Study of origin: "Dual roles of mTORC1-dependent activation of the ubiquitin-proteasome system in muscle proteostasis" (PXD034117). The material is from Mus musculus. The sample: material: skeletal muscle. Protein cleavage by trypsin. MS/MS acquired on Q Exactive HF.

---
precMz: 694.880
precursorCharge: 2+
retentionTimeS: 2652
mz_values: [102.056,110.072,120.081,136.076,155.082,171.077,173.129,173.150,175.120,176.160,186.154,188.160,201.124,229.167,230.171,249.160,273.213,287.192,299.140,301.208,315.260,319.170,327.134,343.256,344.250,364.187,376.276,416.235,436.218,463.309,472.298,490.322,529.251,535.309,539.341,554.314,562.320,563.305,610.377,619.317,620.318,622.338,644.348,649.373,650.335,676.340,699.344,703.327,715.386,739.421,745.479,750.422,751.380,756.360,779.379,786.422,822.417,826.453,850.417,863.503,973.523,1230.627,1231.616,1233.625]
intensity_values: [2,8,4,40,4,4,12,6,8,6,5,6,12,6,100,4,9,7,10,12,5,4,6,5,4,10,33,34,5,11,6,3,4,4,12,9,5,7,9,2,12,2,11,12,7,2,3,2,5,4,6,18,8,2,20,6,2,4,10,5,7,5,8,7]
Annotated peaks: 102.056 -> imm(E) | 120.081 -> imm(F) | 136.076 -> imm(Y) | 230.171 -> whole tag | 273.213 -> a1 | 301.208 -> b1 | 376.276 -> y1 | 416.235 -> b2 | 535.309 -> a3 | 539.341 -> y2 | 563.305 -> b3 | 610.377 -> y3 | 622.338 -> a4 | 650.335 -> b4 | 739.421 -> y4 | 751.380 -> a5 | 779.379 -> b5 | 822.417 -> a6 | 826.453 -> y5 | 850.417 -> b6 | 973.523 -> y6
Candidate: (+229.16)-ADFSEAYK(+229.16)
Confidence: confident, 99%
Modifications: a TMT 6/10/11-plex tag on the N-terminus and a TMT 6/10/11-plex tag on K8
Chemical formula: C58[13C]8H99N11[15N]2O19
Calculated mass: 1387.7389 Da
Backbone bonds with an ion: 7 of 7
Protein: 2',3'-cyclic-nucleotide 3'-phosphodiesterase (Cnp, P16330)
Species: Mus musculus
Probable second peptide in the scan: (+229.16)-LEGDAALNK(+229.16) (2+, m/z 694.91): 472.298 -> b2 | 490.322 -> y2 | 644.348 -> b4 | 715.386 -> b5 | 745.479 -> y5 | 786.422 -> b6